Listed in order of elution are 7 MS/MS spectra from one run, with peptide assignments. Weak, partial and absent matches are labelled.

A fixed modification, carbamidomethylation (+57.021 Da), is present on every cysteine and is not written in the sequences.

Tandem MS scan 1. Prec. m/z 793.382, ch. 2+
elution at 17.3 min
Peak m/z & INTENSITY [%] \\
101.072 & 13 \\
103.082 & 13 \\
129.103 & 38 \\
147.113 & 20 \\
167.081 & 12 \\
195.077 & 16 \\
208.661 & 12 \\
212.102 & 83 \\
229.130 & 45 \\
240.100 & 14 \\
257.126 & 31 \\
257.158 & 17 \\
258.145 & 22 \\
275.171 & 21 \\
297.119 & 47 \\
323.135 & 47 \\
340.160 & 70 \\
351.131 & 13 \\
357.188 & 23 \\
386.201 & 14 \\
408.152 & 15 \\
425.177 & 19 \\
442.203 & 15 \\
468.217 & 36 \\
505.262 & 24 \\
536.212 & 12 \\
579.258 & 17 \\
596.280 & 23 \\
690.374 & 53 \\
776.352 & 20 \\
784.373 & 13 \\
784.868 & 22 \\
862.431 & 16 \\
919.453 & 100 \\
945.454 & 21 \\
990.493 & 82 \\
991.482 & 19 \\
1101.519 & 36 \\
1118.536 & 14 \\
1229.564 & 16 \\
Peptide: [+26.0157]-QGQQQAGGDGKTEQK [0.90]
Peak assignments: y1 = 147.113, y2 = 275.171, y4 = 505.262, y6 = 690.374, y8 = 862.431, y9 = 919.453, y10 = 990.493, y11 = 1118.536, b2 = 212.102, b3 = 340.160, b4 = 468.217, b5 = 596.280, y1-H2O = 129.103, y2-NH3 = 258.145, y3-H2O = 386.201, y11-NH3 = 1101.519, y12-NH3 = 1229.564, b2-NH3 = 195.077, b3-NH3 = 323.135, b5-NH3 = 579.258, p-H2O++ = 784.373, p-NH3++ = 784.868, QQ-CO internal = 229.130, QQ internal = 257.126, GQQQ internal = 442.203, imm(Q) = 101.072

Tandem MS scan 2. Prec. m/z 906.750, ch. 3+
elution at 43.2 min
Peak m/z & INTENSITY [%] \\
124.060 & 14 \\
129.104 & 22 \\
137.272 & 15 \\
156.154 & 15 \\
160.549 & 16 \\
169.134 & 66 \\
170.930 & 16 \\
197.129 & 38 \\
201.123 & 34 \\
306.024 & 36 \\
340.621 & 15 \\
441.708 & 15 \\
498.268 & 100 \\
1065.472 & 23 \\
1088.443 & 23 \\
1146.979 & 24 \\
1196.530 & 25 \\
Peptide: EVPVYTDSEPRQEVPMCSDPEPR isolated at M+1 [0.60] / something unlisted [0.40]
Peak assignments: y4 = 498.268, y9 = 1088.443, y18++ = 1065.472, y19++ = 1146.979, y20++ = 1196.530, a2 = 201.123, VP-CO internal = 169.134, VP internal = 197.129

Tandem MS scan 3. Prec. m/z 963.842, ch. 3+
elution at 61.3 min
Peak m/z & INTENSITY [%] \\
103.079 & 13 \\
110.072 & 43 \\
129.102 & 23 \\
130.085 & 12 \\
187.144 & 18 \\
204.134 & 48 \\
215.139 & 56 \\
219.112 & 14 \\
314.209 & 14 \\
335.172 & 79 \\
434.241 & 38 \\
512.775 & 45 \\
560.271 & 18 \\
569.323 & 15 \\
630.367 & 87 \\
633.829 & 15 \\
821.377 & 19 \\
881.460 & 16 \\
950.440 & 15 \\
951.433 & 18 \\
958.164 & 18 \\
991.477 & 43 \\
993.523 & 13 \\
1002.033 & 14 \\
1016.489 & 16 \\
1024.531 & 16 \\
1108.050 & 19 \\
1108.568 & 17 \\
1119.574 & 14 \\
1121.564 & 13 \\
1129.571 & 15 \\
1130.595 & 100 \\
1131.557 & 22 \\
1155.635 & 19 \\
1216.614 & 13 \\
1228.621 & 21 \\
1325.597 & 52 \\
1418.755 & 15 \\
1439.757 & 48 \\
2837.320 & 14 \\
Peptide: no confident match

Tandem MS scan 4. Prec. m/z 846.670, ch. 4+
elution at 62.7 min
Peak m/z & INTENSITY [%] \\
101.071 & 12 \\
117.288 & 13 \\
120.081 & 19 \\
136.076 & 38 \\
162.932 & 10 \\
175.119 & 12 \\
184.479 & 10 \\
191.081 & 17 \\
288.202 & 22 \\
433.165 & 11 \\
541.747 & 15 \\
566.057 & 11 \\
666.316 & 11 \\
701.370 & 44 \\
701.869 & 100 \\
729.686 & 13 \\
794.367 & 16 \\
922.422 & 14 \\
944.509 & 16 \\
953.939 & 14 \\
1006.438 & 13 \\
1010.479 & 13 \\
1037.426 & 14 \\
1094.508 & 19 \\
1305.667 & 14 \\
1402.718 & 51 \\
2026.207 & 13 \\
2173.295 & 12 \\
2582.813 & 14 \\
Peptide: TRLEELDDFEEGSQKELLNLTQQDYVNR isolated at M+1 [0.55] / TRLEELDDFEEGSQKELLN[+0.9840]LTQQDYVNR [0.05] / something unlisted [0.40]
A deamidated peptide is hard to tell from a heavier isotope of the unmodified one.
Peak assignments for the first candidate: y1 = 175.119, y5 = 666.316, y6 = 794.367, y7 = 922.422, b16++ = 953.939, b17++ = 1010.479, imm(Q) = 101.071, imm(F) = 120.081, imm(Y) = 136.076

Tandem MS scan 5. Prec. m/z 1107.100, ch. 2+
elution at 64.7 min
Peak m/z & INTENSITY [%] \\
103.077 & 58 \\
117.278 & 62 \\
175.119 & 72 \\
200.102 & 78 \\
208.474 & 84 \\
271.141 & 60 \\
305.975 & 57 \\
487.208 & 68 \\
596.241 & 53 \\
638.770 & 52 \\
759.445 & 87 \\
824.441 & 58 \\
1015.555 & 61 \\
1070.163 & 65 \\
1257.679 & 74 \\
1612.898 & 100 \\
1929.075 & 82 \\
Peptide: AQASEILLEELQQGLSQAKR isolated at M+1 [0.90]
Peak assignments: y1 = 175.119, y7 = 759.445, y9 = 1015.555, y11 = 1257.679, y14 = 1612.898, b2 = 200.102, b3 = 271.141, b5 = 487.208

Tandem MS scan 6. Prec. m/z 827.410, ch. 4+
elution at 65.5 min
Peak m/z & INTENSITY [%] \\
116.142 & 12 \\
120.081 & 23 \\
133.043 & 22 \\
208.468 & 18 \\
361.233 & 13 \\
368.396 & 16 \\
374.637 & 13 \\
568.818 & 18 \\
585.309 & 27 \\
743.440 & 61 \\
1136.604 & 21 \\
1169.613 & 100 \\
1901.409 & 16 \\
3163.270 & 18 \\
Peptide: GSCFWVAESEEKVVGMVGALPVDDPTLREK isolated at M+1 [0.60] / something unlisted [0.40]
Peak assignments: y6 = 743.440, y10 = 1169.613, y10++ = 585.309, imm(F) = 120.081, imm(C(cam)) = 133.043

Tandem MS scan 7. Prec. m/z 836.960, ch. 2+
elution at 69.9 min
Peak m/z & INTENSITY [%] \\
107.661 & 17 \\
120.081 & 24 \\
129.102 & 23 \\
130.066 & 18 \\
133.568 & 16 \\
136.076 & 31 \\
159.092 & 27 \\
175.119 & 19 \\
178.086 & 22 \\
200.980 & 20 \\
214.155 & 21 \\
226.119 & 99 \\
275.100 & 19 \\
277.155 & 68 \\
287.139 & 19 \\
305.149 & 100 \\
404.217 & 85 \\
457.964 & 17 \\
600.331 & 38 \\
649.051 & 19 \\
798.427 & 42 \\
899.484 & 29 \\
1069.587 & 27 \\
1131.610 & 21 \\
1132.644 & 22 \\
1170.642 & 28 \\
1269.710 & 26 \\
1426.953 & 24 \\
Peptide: [+42.0106]-YVVVTGITPTPLGEGK [0.40] / something unlisted [0.60]
Peak assignments: y6 = 600.331, y8 = 798.427, y9 = 899.484, y11 = 1069.587, y13 = 1269.710, b2 = 305.149, b3 = 404.217, b11 = 1170.642, y1-H2O = 129.102, b2-H2O = 287.139, a1 = 178.086, a2 = 277.155, imm(Y) = 136.076

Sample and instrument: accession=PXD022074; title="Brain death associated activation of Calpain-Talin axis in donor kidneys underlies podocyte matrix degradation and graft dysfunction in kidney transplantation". The material is from Homo sapiens. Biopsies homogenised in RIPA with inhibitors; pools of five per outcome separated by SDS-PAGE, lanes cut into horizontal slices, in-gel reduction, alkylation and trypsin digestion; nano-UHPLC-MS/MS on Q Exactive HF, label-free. Digestion of the proteins employed trypsin. The instrument was Q Exactive HF.